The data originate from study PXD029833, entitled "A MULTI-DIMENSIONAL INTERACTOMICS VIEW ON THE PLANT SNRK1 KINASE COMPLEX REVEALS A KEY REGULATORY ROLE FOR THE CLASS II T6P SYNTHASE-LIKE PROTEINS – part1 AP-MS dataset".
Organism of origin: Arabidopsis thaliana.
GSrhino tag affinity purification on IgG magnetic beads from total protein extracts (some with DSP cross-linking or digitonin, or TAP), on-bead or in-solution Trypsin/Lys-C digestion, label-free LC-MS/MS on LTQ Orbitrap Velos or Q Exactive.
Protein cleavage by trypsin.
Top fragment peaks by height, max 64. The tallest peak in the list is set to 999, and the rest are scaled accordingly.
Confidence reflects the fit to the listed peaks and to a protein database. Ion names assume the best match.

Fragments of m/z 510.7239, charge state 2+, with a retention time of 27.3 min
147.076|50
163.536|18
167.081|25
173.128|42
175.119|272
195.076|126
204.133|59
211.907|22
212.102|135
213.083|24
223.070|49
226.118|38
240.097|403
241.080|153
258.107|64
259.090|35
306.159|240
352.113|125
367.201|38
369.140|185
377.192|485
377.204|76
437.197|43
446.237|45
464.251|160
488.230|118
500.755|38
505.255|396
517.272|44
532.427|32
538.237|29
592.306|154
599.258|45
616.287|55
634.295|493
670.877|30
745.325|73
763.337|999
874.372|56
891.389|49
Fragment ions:
- y1 +R, 175.12
- y2 +M, 306.16
- y3 +A, 377.19
- y4 +Q, 505.26
- y5 +E, 634.30
- y6 +E, 763.34
- y7 +Q, 891.39
- b2 +EQ, 258.11
- y4-NH3, 488.23
- y5-H2O, 616.29
- y6-H2O, 745.33
- y7-NH3, 874.37
- y7-H2O++, 437.20
- b2-H2O, 240.10
- b2-NH3, 241.08
- b3-H2O, 369.14
- internal EE, 259.09
Best hit: EQEEQAMR, probability 0.99
Modified residues: none; Elemental formula: C39H65N13O17S; Monoisotopic mass: 1019.4342 Da; Cleavages seen: 7 of 7; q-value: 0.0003; Taxon: Arabidopsis thaliana